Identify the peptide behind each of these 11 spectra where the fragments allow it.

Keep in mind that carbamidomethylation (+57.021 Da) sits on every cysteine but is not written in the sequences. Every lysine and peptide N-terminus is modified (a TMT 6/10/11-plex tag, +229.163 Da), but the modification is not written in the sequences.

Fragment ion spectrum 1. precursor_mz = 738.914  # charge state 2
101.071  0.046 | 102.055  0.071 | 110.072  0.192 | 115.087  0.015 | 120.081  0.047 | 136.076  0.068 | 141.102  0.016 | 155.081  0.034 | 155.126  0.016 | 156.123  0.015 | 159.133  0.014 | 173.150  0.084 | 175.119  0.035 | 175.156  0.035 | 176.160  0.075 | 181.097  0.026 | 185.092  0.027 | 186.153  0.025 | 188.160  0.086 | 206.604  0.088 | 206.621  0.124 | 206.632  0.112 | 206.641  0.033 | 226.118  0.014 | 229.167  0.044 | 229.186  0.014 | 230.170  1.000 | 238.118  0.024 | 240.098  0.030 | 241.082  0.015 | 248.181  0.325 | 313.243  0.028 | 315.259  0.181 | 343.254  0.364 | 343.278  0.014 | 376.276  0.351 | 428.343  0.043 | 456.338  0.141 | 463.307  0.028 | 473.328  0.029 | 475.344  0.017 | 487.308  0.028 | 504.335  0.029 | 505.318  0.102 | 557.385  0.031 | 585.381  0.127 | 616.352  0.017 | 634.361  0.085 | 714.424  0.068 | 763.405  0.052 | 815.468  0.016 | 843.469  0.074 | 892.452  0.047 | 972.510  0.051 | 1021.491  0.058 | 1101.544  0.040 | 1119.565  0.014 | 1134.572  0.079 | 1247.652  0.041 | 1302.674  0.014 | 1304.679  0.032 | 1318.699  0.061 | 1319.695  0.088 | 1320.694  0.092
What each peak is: 376.276 -> y1; 505.318 -> y2; 634.361 -> y3; 763.405 -> y4; 892.452 -> y5; 1021.491 -> y6; 1134.572 -> y7; 343.254 -> b1; 456.338 -> b2; 585.381 -> b3; 714.424 -> b4; 843.469 -> b5; 972.510 -> b6; 1101.544 -> b7; 487.308 -> y2-H2O; 616.352 -> y3-H2O; 315.259 -> a1; 428.343 -> a2; 557.385 -> a3; 815.468 -> a5; 102.055 -> immonium E; 230.170 -> cleaved tag
Suggested sequence: LLEEEEEK
Match probability: 85%
Could also be: LIEEEEEK (prob. 15%)
Leucine and isoleucine cannot be told apart here.

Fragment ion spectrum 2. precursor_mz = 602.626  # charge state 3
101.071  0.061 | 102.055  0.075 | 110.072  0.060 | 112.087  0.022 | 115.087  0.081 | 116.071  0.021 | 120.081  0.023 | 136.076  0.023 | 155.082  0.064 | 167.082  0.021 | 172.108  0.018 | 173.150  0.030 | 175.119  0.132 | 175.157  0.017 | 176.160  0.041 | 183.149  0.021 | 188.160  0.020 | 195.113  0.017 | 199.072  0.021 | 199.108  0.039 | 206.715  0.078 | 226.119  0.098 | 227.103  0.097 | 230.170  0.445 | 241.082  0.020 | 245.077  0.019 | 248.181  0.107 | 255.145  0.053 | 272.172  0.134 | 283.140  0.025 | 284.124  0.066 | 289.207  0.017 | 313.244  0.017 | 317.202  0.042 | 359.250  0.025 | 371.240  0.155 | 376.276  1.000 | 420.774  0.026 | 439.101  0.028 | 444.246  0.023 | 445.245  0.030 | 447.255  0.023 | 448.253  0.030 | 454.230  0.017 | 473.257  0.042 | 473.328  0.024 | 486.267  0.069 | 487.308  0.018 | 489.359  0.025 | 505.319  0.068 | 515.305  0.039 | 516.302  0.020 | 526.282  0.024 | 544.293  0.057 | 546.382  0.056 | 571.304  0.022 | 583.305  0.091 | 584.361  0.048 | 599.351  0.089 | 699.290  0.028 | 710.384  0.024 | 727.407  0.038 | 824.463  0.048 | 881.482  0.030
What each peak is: 175.119 -> y1; 272.172 -> y2; 371.240 -> y3; 486.267 -> y4; 599.351 -> y5; 727.407 -> y6; 824.463 -> y7; 881.482 -> y8; 317.202 -> b1; 699.290 -> b5; 255.145 -> y2-NH3; 710.384 -> y6-NH3; 473.257 -> b3-H3PO4; 544.293 -> b4-H3PO4; 289.207 -> a1; 226.119 -> int(AGP); 283.140 -> int(GPQ); 284.124 -> int(GPE); 454.230 -> int(PQLD); 101.071 -> immonium Q; 102.055 -> immonium E; 112.087 -> immonium R-NH3; 230.170 -> cleaved tag
Suggested sequence: SSS(ph)AGPEGPQLDVPR
Match probability: 60%
Could also be: SS(ph)SAGPEGPQLDVPR (prob. 35%)
Positional isomers that this scan does not fully resolve.

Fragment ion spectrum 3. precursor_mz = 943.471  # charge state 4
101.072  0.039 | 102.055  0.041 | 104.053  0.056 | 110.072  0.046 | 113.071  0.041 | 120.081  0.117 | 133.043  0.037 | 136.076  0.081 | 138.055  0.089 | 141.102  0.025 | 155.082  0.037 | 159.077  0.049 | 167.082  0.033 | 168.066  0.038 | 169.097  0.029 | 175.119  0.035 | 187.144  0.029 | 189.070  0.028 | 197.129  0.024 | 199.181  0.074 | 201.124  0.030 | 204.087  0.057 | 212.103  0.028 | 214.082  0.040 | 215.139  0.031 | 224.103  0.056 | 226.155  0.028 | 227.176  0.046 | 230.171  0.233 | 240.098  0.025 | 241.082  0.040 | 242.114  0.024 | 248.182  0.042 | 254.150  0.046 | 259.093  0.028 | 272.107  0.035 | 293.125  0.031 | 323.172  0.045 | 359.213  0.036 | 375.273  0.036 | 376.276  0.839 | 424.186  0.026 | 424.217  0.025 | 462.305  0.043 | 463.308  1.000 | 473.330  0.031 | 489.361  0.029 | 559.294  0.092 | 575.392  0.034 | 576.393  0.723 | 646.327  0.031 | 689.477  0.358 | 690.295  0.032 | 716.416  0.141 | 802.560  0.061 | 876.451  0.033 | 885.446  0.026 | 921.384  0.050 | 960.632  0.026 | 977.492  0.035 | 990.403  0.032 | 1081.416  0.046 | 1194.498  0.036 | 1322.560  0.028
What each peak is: no ion series assigned
Suggested sequence: no confident match

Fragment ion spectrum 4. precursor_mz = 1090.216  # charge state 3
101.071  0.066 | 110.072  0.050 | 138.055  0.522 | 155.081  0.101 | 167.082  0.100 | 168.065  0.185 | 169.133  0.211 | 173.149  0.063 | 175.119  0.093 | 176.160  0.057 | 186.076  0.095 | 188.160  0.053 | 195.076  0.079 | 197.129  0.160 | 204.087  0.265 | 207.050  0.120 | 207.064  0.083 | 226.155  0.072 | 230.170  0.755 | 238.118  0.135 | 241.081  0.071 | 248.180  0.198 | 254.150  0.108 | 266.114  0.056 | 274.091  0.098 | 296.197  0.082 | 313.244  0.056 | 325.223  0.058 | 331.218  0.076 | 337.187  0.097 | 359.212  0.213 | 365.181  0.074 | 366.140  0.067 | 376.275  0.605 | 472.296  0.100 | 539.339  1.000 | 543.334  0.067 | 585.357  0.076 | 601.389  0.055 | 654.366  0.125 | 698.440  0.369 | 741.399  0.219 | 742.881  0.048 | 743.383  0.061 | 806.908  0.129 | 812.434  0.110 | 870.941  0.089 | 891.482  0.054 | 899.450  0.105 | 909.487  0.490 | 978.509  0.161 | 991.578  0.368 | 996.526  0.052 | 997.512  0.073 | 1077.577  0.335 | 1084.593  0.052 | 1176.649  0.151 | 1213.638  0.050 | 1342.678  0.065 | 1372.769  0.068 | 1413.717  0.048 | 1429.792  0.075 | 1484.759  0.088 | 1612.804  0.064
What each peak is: 376.275 -> y1; 539.339 -> y2; 654.366 -> y3; 741.399 -> y4; 812.434 -> y5; 909.487 -> y6; 359.212 -> b1; 472.296 -> b2; 543.334 -> b3; 1084.593 -> b7; 1213.638 -> b8; 1342.678 -> b9; 1413.717 -> b10; 1484.759 -> b11; 742.881 -> b11++; 1612.804 -> b12; 806.908 -> b12++; 870.941 -> b13++; 899.450 -> b14++; 997.512 -> b16++; 891.482 -> y6-H2O; 978.509 -> y7-H3PO4; 1077.577 -> y8-H3PO4; 1176.649 -> y9-H3PO4; 1372.769 -> y11-H3PO4; 1429.792 -> y12-H3PO4; 331.218 -> a1; 155.081 -> int(GP); 169.133 -> int(PV-CO); 197.129 -> int(PV); 254.150 -> int(GPV); 296.197 -> int(PVV); 366.140 -> int(VVS(ph)); 101.071 -> immonium Q; 230.170 -> cleaved tag; 743.383 -> b11++ isotope
Suggested sequence: ELAQRQEEEAAQQGPVVVS(ph)PASDYK with an M+1 precursor
Match probability: 99%
Could also be: none

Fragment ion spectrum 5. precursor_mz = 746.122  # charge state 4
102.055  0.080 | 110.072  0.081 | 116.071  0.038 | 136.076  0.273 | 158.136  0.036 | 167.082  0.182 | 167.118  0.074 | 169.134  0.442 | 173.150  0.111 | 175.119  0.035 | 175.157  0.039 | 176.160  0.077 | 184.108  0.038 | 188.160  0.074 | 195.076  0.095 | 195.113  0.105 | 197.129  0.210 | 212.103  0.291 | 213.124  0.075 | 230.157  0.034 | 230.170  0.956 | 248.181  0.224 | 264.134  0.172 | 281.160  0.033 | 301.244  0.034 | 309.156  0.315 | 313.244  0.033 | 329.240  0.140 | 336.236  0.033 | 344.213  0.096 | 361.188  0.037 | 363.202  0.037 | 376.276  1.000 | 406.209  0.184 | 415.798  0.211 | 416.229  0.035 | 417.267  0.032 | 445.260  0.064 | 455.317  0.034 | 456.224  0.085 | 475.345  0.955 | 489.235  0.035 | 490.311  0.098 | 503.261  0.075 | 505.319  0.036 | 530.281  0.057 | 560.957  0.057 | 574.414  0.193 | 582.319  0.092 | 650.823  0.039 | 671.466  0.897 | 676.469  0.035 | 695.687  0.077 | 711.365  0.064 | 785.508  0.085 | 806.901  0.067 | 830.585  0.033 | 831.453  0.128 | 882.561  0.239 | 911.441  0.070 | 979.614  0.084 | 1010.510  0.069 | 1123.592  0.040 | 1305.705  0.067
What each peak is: no ion series assigned
Suggested sequence: no reliable match

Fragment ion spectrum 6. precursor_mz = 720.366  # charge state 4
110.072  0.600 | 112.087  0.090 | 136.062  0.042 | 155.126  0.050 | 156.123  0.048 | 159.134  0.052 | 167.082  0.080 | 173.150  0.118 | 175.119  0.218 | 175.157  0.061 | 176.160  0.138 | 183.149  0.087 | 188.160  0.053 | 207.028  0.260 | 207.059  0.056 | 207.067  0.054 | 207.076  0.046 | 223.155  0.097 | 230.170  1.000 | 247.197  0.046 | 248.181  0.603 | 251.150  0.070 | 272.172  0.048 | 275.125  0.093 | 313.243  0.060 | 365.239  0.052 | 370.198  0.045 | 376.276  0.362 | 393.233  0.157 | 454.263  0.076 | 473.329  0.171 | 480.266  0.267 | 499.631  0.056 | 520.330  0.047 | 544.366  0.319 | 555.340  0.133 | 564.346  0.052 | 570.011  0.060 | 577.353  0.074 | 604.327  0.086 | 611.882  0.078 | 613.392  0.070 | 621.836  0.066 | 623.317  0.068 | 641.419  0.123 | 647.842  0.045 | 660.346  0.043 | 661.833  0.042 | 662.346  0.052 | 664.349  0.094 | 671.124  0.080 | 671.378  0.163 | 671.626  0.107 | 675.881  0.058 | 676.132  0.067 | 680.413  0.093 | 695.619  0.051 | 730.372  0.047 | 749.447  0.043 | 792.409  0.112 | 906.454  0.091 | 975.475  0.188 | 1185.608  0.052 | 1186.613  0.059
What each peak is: no ion series assigned
Suggested sequence: no confident match

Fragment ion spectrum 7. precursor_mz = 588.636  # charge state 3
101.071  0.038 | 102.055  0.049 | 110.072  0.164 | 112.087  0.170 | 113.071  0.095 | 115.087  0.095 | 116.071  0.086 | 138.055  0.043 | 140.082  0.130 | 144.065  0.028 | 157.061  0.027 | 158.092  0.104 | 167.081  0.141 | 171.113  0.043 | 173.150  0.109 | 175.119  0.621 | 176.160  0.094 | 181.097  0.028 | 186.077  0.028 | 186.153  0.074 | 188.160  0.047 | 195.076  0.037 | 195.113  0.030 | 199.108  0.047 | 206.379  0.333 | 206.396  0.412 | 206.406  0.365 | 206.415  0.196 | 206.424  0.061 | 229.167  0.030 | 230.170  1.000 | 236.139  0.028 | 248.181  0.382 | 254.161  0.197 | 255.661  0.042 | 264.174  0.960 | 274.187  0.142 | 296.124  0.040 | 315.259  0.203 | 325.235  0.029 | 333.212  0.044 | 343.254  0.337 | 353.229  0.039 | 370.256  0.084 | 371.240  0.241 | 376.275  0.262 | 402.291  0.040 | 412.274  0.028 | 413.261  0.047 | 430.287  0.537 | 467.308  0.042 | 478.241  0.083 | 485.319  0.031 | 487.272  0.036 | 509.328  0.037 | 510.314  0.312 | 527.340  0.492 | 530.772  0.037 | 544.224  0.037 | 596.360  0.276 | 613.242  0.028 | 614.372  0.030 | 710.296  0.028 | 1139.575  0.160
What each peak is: 175.119 -> y1; 274.187 -> y2; 430.287 -> y3; 527.340 -> y4; 264.174 -> y4++; 343.254 -> b1; 158.092 -> y1-NH3; 413.261 -> y3-NH3; 510.314 -> y4-NH3; 255.661 -> y4-NH3++; 412.274 -> b2-H3PO4; 509.328 -> b3-H3PO4; 596.360 -> b4-H3PO4; 1139.575 -> b9-H3PO4; 315.259 -> a1; 171.113 -> int(PT-CO); 181.097 -> int(PT-H2O); 199.108 -> int(PT); 254.161 -> int(PR); 353.229 -> int(PRV); 544.224 -> int(PTTED); 102.055 -> immonium E; 112.087 -> immonium R-NH3; 230.170 -> cleaved tag
Suggested sequence: LS(ph)PSPTTEDPRVR
Match probability: 80%
Could also be: LSPSPTT(ph)EDPRVR (prob. 10%); LSPSPT(ph)TEDPRVR (prob. 5%)
Positional isomers that this scan does not fully resolve.

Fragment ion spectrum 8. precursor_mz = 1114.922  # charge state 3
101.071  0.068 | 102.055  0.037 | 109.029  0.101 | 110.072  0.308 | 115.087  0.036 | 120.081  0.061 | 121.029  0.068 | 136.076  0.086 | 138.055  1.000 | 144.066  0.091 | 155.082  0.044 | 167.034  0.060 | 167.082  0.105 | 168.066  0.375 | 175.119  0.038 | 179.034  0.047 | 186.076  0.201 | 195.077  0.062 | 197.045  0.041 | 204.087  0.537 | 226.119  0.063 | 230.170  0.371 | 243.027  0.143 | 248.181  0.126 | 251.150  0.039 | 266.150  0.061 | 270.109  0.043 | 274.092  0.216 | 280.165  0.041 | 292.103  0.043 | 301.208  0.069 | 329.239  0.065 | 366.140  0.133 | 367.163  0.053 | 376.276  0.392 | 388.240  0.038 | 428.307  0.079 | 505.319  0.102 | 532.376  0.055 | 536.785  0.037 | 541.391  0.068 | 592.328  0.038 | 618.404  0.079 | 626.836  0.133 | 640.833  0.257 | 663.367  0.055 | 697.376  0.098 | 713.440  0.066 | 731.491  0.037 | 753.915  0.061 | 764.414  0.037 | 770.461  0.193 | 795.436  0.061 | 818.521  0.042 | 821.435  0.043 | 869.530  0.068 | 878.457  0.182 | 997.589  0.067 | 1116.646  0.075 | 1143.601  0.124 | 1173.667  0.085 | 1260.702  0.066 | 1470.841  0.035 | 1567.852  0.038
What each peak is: no ion series assigned
Suggested sequence: no peptide assigned

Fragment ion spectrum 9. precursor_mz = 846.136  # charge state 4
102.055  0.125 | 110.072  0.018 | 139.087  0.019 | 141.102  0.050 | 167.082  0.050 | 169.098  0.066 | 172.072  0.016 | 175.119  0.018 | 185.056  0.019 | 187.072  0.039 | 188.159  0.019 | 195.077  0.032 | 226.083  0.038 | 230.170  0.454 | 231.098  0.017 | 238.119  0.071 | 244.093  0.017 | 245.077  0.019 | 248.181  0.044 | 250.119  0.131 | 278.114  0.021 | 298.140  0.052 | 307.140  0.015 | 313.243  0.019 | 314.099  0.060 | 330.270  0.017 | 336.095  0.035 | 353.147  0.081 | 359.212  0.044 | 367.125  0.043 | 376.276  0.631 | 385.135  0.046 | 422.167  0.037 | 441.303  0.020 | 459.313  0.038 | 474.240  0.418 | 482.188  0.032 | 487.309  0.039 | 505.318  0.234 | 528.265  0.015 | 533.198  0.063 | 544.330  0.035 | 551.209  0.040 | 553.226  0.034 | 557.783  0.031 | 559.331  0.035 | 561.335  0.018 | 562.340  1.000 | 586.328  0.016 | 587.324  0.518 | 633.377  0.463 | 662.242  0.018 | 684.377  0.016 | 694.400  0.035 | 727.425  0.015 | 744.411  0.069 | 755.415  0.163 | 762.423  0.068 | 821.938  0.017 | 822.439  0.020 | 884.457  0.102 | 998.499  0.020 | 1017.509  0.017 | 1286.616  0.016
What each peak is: no ion series assigned
Suggested sequence: unknown

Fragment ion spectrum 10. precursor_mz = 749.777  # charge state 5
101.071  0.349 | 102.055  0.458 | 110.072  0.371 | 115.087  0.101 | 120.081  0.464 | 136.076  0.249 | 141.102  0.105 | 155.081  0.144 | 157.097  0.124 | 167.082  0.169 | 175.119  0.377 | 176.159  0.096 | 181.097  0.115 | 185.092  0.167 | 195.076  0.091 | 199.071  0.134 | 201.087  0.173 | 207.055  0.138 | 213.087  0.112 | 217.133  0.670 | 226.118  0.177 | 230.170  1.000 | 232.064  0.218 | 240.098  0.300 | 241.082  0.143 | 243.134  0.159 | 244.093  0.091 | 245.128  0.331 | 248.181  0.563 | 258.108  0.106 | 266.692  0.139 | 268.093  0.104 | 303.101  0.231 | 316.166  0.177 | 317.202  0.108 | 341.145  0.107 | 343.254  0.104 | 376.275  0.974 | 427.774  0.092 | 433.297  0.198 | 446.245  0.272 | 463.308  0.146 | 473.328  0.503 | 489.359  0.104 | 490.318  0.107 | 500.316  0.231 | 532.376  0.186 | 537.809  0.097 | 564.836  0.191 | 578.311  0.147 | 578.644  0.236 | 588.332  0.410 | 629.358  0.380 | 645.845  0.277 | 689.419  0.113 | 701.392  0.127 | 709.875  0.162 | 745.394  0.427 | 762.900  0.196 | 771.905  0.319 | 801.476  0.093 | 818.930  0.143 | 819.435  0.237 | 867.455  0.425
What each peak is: no ion series assigned
Suggested sequence: no confident match

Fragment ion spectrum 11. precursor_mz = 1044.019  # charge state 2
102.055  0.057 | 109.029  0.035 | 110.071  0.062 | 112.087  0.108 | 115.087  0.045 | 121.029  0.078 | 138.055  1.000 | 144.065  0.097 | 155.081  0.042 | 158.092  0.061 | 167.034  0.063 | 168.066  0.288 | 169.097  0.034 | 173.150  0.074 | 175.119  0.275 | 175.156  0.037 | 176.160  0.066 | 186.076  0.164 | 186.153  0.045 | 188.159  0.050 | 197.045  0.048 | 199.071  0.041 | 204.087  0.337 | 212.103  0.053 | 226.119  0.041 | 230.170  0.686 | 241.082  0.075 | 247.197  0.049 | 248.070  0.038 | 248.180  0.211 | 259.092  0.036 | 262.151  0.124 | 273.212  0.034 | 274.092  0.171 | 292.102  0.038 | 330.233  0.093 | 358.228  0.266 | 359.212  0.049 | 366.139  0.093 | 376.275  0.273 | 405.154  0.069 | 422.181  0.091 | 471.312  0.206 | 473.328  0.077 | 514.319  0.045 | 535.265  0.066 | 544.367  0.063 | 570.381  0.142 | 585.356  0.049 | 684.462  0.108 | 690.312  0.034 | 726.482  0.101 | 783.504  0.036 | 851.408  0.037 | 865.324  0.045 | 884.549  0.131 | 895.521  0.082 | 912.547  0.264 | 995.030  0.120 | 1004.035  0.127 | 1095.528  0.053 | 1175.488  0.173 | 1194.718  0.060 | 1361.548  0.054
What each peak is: 175.119 -> y1; 262.151 -> y2; 422.181 -> y3; 535.265 -> y4; 865.324 -> y6; 1175.488 -> y9; 1361.548 -> y11; 358.228 -> b1; 471.312 -> b2; 570.381 -> b3; 726.482 -> b4; 783.504 -> b5; 912.547 -> b6; 158.092 -> y1-NH3; 405.154 -> y3-NH3; 895.521 -> b6-NH3; 330.233 -> a1; 884.549 -> a6; 995.030 -> precursor-H3PO4++; 102.055 -> immonium E; 112.087 -> immonium R-NH3; 230.170 -> cleaved tag
Suggested sequence: QLVRGEPNVSY(ph)ICSR
Match probability: 65%
Could also be: QLVRGEPNVS(ph)YICSR (prob. 30%)
Positional isomers that this scan does not fully resolve.

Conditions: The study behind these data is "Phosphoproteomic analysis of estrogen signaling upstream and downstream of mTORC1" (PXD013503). Derived from Homo sapiens. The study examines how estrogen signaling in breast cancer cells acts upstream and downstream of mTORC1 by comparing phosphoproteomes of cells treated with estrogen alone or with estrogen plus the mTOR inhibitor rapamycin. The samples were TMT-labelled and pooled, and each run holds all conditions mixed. Source instrument: Q Exactive.